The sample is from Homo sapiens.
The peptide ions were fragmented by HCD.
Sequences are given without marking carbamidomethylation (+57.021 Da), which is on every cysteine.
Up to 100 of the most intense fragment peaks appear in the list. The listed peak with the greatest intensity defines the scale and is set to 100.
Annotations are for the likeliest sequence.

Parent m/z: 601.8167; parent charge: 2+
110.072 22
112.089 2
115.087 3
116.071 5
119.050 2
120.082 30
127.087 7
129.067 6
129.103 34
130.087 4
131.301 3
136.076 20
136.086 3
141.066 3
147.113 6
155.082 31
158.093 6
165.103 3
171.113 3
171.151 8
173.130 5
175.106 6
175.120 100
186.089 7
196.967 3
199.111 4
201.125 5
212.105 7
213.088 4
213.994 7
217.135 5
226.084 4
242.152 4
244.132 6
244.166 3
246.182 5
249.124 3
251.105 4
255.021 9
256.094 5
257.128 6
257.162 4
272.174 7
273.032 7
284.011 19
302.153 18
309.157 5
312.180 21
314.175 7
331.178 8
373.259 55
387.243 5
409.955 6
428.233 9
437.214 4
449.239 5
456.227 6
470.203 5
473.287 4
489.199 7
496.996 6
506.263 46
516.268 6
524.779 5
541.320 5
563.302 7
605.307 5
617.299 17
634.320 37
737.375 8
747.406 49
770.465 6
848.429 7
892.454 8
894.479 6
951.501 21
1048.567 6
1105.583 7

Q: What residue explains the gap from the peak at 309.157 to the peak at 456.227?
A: With a residue mass of 147.068, phenylalanine (F) matches the gap of 147.070.

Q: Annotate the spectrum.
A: 175.120 = y1 +R; 312.180 = y2 +H; 449.239 = y3 +H; 506.263 = y4 +G; 634.320 = y5 +Q; 747.406 = y6 +L; 894.479 = y7 +F; 951.501 = y8 +G; 524.779 = y9++ +P; 1105.583 = y10 +G; 155.082 = b2 +PG; 309.157 = b4 +PG; 456.227 = b5 +F; 158.093 = y1-NH3; 617.299 = y5-NH3; 516.268 = y9-NH3++; 737.375 = b8-NH3; 127.087 = a2; 428.233 = a5; 186.089 = int. QG; 212.105 = int. GPG; 242.152 = int. LQ; 302.153 = int. PGF; 110.072 = imm H; 112.089 = imm R-NH3; 120.082 = imm F

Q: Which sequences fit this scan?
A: {"PGPGFLQGHHR": 0.99}

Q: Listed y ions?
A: y1, y2, y3, y4, y5, y6, y7, y8, y9 and y10.